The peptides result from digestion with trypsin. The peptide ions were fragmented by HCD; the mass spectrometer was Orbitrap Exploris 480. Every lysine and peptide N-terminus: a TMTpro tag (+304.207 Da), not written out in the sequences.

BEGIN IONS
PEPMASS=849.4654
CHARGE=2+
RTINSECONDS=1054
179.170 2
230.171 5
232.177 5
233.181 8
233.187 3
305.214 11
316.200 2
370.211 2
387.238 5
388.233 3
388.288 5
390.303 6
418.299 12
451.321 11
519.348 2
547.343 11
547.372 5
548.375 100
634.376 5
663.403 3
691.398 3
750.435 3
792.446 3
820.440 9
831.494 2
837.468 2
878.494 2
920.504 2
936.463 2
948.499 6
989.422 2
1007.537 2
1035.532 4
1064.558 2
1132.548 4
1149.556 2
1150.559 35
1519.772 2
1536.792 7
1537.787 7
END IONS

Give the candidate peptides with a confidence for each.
{"LESGEQSDPK": "confident, 99%"}

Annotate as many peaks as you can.
y(1) at 451.321, y(2) at 548.375, y(3) at 663.403, y(4) at 750.435, y(5) at 878.494, y(6) at 1007.537, y(7) at 1064.558, b(1) at 418.299, b(2) at 547.343, b(3) at 634.376, b(4) at 691.398, b(5) at 820.440, b(6) at 948.499, b(7) at 1035.532, b(8) at 1150.559, b(8)-H2O at 1132.548, a(1) at 390.303, a(2) at 519.348, a(5) at 792.446, a(6) at 920.504, intact tag at 305.214

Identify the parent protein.
Treacle protein (Tcof1, O08784), residues 1261 to 1270.